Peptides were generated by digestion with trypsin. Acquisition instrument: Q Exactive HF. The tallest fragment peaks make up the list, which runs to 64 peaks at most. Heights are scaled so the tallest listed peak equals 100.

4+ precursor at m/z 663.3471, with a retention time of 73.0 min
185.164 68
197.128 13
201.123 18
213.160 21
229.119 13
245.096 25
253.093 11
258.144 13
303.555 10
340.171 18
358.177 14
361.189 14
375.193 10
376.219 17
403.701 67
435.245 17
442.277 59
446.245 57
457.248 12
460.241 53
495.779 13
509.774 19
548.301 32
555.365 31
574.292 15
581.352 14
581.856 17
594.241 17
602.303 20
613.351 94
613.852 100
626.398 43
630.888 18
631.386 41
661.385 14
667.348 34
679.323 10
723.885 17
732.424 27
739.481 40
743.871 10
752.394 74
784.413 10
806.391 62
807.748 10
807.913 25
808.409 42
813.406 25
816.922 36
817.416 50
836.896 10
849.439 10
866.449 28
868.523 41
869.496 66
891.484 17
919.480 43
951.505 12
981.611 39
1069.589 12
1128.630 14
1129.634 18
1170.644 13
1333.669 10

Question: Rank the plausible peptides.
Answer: VIHDHFGIVEGLM[Dioxidation]TTVHAITATQK (probable, 90%)

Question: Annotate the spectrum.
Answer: a2 (185.164), internal TV (201.123), b2 (213.160), internal VE (229.119), internal HD (253.093), y2-NH3 (258.144), b6++ (375.193), y3 (376.219), b7++ (403.701), y8++ (435.245), b8++ (460.241), b9++ (509.774), y5 (548.301), b10++ (574.292), b5 (602.303), y6 (661.385), y12++ (667.348), y13++ (723.885), y7 (732.424), y14-NH3++ (743.871), y14++ (752.394), b7 (806.391), y15-H2O++ (807.913), y15-NH3++ (808.409), y22+++ (813.406), y15++ (816.922), y16++ (866.449), y8 (869.496), a8 (891.484), b8 (919.480), y18++ (951.505), y10 (1069.589), y11 (1170.644), y12 (1333.669)

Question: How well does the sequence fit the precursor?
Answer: The theoretical m/z is 663.3469, which gives an error of +0.3 ppm.

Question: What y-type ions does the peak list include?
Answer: y3, y5, y6, y7, y8, y10, y11, y12, y13, y14, y15, y16, y18 and y22.

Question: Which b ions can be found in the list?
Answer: b2, b5, b6, b7, b8, b9 and b10.